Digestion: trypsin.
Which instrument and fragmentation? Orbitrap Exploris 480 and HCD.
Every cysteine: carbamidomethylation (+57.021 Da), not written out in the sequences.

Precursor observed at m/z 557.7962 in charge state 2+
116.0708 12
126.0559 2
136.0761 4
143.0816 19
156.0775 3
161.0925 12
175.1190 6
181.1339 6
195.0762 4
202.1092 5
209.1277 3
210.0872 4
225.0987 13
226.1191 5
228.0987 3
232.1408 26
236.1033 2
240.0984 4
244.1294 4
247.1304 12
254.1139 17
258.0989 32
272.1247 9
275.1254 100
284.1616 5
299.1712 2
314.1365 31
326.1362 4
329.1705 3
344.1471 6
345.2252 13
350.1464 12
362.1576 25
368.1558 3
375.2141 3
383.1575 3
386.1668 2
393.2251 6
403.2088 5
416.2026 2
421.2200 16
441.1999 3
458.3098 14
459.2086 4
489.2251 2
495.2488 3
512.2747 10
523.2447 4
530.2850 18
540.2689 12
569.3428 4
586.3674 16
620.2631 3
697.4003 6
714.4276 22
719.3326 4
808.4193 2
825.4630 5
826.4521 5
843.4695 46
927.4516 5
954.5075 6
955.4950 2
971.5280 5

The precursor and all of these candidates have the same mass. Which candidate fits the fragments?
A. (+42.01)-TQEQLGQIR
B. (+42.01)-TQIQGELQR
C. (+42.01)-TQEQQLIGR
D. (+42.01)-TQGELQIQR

C, that is, (+42.01)-TQEQQLIGR. How many b and y ions match? 6 for A, 4 for B, 9 for C and 4 for D.

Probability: 85%
Interpreted peaks: a1 at 116.0708, y1 at 175.1190, y2 at 232.1408, a2 at 244.1294, b2-H2O at 254.1139, b2 at 272.1247, y3 at 345.2252, int QEQ-H2O at 368.1558, b3-H2O at 383.1575, int QEQ at 386.1668, y4 at 458.3098, y5-NH3 at 569.3428, y5 at 586.3674, y6-NH3 at 697.4003, y6 at 714.4276, y7-H2O at 825.4630, y7 at 843.4695, y8-NH3 at 954.5075, y8 at 971.5280